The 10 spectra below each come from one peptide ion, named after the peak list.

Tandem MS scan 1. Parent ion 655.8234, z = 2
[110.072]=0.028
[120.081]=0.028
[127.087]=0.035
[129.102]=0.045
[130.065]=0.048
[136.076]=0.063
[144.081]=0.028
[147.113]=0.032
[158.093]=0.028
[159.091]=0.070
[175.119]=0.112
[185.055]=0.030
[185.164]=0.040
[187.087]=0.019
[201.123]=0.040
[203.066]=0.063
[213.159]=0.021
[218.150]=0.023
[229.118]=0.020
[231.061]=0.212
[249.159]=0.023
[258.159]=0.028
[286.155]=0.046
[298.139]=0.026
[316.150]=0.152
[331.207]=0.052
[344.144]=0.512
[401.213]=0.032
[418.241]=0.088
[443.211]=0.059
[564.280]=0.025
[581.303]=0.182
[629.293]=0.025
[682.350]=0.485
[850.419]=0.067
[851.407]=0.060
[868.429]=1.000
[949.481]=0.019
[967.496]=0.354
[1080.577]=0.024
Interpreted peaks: 136.076 is Imm-Y, 158.093 is y1-17, 159.091 is Imm-W, 175.119 is y1, 185.164 is internal-IV-28, 201.123 is internal-DI-28, 203.066 is a2, 213.159 is internal-IV, 229.118 is internal-DI, 231.061 is b2, 258.159 is internal-VW-28, 286.155 is internal-VW, 316.150 is a3, 331.207 is y3, 344.144 is b3, 401.213 is y4-17, 418.241 is y4, 443.211 is b4, 564.280 is y5-17, 581.303 is y5, 629.293 is b5, 682.350 is y6, 850.419 is y7-18, 851.407 is y7-17, 868.429 is y7, 949.481 is y8-18, 967.496 is y8, 1080.577 is y9
Assignment: DDIVWTYSGVR (firm)

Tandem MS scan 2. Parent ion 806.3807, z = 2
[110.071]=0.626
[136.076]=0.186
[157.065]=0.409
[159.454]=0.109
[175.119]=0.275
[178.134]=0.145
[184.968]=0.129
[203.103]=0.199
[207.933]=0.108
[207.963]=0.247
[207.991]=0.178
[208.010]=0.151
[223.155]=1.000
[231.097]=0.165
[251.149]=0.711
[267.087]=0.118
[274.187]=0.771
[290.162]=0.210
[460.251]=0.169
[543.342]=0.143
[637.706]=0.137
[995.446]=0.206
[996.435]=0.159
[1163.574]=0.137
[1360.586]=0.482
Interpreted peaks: 110.071 is Imm-H, 136.076 is Imm-Y, 175.119 is y1, 203.103 is internal-TT, 223.155 is a2, 251.149 is b2, 274.187 is y2, 460.251 is y4, 995.446 is y9, 1360.586 is y12
Assignment: HITTYGFSEDADVR at M+1 (good)

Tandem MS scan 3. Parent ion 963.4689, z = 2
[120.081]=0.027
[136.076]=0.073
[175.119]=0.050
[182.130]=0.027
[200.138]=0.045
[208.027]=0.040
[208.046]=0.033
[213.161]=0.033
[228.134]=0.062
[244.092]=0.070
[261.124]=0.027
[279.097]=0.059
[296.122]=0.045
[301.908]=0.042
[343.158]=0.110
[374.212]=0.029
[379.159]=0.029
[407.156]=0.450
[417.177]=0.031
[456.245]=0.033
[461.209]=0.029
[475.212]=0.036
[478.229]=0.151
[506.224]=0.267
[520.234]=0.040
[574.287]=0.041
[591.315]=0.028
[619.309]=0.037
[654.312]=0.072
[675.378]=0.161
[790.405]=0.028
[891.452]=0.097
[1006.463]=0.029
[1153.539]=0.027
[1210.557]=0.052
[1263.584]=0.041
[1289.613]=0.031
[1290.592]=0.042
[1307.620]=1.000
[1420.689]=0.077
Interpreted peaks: 120.081 is Imm-F, 136.076 is Imm-Y, 175.119 is y1, 200.138 is internal-QV-28, 213.161 is internal-VI, 228.134 is internal-QV, 244.092 is internal-DQ, 279.097 is b2, 343.158 is internal-DQV, 379.159 is a3, 407.156 is b3, 417.177 is internal-PGFD, 456.245 is internal-DQVI, 478.229 is a4, 506.224 is b4, 591.315 is a5, 619.309 is b5, 654.312 is y12(2+), 675.378 is y6, 790.405 is y7, 891.452 is y8, 1153.539 is y10, 1210.557 is y11, 1289.613 is y12-18, 1290.592 is y12-17, 1307.620 is y12
Assignment: YDQVIPGFDTDATNTLR (firm)

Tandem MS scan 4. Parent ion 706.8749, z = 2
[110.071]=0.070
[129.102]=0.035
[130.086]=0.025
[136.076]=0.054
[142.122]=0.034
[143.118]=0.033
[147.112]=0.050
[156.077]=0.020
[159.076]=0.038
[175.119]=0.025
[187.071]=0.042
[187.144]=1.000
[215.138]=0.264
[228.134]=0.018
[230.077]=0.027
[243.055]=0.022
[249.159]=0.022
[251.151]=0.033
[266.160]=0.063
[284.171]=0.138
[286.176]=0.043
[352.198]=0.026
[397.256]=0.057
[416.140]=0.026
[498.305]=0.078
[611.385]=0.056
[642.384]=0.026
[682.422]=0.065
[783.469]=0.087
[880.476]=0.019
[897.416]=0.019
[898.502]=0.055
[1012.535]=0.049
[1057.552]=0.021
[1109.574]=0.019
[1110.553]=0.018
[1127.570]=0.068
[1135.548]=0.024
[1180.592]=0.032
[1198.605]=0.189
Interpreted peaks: 110.071 is Imm-H, 129.102 is y1-18, 130.086 is y1-17, 147.112 is y1, 159.076 is internal-AD-28, 187.071 is internal-AD, 187.144 is a2, 215.138 is b2, 230.077 is internal-DN, 251.151 is internal-LH, 266.160 is y2-18, 284.171 is y2, 286.176 is b3, 352.198 is internal-TLH, 397.256 is y3, 416.140 is internal-ADND, 498.305 is y4, 611.385 is y5, 682.422 is y6, 783.469 is y7, 880.476 is y8-18, 898.502 is y8, 1012.535 is y9, 1110.553 is y10-17, 1127.570 is y10, 1180.592 is y11-18, 1198.605 is y11
Assignment: TIADNDTALTLHK (firm)

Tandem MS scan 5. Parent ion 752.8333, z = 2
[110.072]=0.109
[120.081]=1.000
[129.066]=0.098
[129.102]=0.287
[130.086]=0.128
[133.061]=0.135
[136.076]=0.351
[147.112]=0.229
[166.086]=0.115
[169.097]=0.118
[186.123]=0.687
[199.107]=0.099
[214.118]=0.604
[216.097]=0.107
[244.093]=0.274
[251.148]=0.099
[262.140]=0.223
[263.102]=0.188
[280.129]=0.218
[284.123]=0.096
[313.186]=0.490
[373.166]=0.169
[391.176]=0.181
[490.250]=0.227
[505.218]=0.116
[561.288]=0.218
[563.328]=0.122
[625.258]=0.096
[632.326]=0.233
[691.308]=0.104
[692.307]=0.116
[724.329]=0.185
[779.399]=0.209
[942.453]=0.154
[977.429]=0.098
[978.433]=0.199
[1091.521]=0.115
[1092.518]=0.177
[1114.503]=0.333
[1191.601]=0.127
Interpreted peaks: 120.081 is Imm-F, 129.102 is y1-18, 130.086 is y1-17, 136.076 is Imm-Y, 147.112 is y1, 216.097 is internal-N(deam)Q-28, 244.093 is internal-N(deam)Q, 262.140 is y2, 263.102 is b2, 373.166 is y3-18, 391.176 is y3, 490.250 is y4, 561.288 is y5, 632.326 is y6, 779.399 is y7, 942.453 is y8
Assignment: FN(deam)QGDYFAAVEDK (firm)

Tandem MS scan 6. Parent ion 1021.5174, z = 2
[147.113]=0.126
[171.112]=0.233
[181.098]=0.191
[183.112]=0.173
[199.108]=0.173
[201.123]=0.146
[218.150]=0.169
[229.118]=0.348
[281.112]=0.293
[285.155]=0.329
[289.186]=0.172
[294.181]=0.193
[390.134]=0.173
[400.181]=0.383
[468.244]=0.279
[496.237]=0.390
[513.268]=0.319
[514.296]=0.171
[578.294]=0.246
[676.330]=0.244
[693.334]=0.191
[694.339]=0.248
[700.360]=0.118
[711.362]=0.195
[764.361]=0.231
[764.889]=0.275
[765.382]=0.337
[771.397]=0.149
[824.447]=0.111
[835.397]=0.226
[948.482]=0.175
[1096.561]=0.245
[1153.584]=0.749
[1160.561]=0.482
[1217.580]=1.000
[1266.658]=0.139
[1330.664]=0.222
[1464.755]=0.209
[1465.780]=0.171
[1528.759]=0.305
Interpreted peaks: 147.113 is y1, 171.112 is internal-LG, 181.098 is internal-PT-18, 199.108 is internal-PT, 201.123 is a2, 218.150 is y2, 229.118 is b2, 285.155 is internal-LGN, 289.186 is y3, 400.181 is internal-DLGN, 468.244 is internal-PDLAA, 496.237 is b5-17, 513.268 is b5, 514.296 is y6-64, 578.294 is y6, 694.339 is b7-17, 700.360 is y8-64, 711.362 is b7, 764.361 is y8, 764.889 is y16(2+), 771.397 is y9-64, 824.447 is b8, 835.397 is y9, 948.482 is y10, 1096.561 is y12-64, 1153.584 is y13-64, 1160.561 is y12, 1217.580 is y13, 1330.664 is y14, 1528.759 is y16
Assignment: IDLGNPTLGPDLAADM(ox)AAAAK at M+1 (firm)

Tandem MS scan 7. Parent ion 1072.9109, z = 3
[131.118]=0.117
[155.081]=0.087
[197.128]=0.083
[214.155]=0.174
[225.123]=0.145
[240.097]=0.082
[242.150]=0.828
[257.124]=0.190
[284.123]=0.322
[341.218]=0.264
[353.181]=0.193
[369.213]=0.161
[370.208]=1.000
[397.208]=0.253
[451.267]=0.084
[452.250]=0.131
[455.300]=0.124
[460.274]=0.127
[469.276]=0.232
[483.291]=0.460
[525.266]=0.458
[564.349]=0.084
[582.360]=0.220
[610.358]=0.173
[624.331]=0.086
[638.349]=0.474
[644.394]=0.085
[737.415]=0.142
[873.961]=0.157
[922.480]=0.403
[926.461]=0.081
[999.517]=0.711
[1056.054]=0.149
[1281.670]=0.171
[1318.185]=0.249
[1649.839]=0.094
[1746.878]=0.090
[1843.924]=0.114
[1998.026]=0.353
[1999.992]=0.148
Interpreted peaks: 155.081 is internal-PG, 197.128 is internal-VP, 214.155 is a2, 225.123 is b2-17, 242.150 is b2, 257.124 is internal-QQ, 284.123 is internal-PAD, 341.218 is internal-QIV, 353.181 is b3-17, 370.208 is b3, 397.208 is internal-PADI, 455.300 is a4, 460.274 is y4, 469.276 is internal-QQIV, 483.291 is b4, 525.266 is internal-PADIQ, 564.349 is b5-18, 582.360 is b5, 638.349 is internal-PADIQL, 644.394 is y6, 873.961 is y17(2+), 922.480 is y18(2+), 999.517 is y20(2+), 1056.054 is y21(2+), 1281.670 is y12, 1318.185 is y26(2+), 1649.839 is y16, 1746.878 is y17, 1843.924 is y18, 1998.026 is y20
Assignment: IQQIVPADIQLPGPPPVGDAATEHQALAELK (good)

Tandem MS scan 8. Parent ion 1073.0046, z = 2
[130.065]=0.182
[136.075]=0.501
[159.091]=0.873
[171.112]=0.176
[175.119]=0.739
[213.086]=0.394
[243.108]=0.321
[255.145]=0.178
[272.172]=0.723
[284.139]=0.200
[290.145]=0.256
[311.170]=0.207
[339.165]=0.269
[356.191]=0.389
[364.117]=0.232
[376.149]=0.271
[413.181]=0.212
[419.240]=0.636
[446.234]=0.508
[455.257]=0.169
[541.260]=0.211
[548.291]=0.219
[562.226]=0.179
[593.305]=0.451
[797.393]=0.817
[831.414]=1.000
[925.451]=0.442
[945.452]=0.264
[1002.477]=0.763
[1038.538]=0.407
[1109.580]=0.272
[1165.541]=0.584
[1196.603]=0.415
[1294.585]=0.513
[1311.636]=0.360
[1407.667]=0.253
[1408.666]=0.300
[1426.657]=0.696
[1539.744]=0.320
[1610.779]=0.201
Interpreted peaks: 171.112 is b2, 175.119 is y1, 290.145 is y2, 364.117 is internal-TDM(ox), 446.234 is y4, 541.260 is b6-64, 593.305 is y5, 797.393 is y7, 925.451 is y8, 1038.538 is y9, 1109.580 is y10, 1196.603 is y11, 1311.636 is y12, 1426.657 is y13, 1539.744 is y14, 1610.779 is y15
Assignment: GLTDM(ox)ALDDSALQGFFGVDR at M+1 (firm)

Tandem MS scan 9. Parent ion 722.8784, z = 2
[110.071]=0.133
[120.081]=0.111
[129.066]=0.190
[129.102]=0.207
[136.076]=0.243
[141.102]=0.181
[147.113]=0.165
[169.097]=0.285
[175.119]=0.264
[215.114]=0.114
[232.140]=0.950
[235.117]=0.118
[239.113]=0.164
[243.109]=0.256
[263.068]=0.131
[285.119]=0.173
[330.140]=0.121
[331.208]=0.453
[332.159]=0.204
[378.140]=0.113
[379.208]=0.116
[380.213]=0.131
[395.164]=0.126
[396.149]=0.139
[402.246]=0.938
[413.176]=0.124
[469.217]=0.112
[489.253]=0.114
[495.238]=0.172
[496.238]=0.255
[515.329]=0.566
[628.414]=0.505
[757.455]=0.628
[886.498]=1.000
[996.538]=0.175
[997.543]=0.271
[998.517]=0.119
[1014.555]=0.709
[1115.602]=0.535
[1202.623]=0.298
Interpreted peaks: 129.066 is b2, 175.119 is y1, 215.114 is a3, 232.140 is y2, 243.109 is b3, 330.140 is b4, 331.208 is y3, 402.246 is y4, 413.176 is b5-18, 515.329 is y5, 628.414 is y6, 757.455 is y7, 886.498 is y8, 996.538 is y9-18, 1014.555 is y9, 1115.602 is y10
Assignment: AGNSTQEELLAVGR (firm)

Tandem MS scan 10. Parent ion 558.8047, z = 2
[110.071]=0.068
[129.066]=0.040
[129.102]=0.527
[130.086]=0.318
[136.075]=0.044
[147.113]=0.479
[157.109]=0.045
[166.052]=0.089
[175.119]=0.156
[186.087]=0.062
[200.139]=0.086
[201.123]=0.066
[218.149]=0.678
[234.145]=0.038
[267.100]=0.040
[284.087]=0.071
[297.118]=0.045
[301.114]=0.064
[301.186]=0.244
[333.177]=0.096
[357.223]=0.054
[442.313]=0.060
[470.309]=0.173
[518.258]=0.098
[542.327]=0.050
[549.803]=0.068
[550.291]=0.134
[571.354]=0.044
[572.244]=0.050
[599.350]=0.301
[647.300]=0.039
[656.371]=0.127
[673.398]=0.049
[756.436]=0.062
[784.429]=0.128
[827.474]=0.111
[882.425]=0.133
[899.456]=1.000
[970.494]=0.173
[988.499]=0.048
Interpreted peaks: 129.102 is y1-18, 130.086 is y1-17, 147.113 is y1, 186.087 is internal-GQ, 200.139 is y2-18, 201.123 is y2-17, 218.149 is y2, 301.114 is internal-GQD, 333.177 is y3, 357.223 is b3, 442.313 is a4, 470.309 is b4, 518.258 is y5, 549.803 is precursor-18(2+), 550.291 is precursor-17(2+), 571.354 is a5, 599.350 is b5, 647.300 is y6, 656.371 is b6, 756.436 is a7, 784.429 is b7, 882.425 is b8-17, 899.456 is b8, 970.494 is b9
Assignment: RSLLEGQDAK (firm)

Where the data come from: Protease: trypsin. Setup: Q Exactive, HCD.